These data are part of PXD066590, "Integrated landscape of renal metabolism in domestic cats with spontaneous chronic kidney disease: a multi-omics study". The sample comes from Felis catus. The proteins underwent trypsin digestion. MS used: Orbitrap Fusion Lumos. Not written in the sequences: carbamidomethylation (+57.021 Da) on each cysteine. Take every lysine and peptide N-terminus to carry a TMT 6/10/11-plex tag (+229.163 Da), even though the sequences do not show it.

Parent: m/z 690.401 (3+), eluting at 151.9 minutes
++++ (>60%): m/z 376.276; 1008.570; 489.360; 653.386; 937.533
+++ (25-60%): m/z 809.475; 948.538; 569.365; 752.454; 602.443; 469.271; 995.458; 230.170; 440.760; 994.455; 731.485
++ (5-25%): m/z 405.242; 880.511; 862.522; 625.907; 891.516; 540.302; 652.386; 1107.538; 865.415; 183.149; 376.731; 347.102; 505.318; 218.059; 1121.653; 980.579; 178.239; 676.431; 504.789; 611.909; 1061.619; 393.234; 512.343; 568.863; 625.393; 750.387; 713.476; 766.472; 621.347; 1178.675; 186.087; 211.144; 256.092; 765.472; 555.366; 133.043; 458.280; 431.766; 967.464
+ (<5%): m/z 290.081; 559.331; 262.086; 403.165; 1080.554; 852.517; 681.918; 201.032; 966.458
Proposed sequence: YFLVGAGAIGCELLK (very strong)
Modifications: only the fixed ones; Elemental formula: C91[13C]8H159N19[15N]2O24S; Explained intensity: 65%; Bonds covered: 14 of 14; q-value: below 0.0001; Order taken from the database: none
Explained peaks: {"133.043": "immonium C(cam)", "186.087": "GAG internal", "218.059": "GC internal", "230.170": "tag ion", "262.086": "CE-CO internal", "290.081": "CE internal", "347.102": "GCE internal", "376.276": "y1", "393.234": "b1", "403.165": "CEL internal", "489.360": "y2", "540.302": "b2", "602.443": "y3", "625.393": "a3", "653.386": "b3", "713.476": "y4-H2O", "731.485": "y4", "752.454": "b4", "809.475": "b5", "852.517": "a6", "880.511": "b6", "891.516": "y5", "937.533": "b7", "948.538": "y6", "980.579": "a8", "1008.570": "b8", "1061.619": "y7", "1121.653": "b9", "1178.675": "b10"}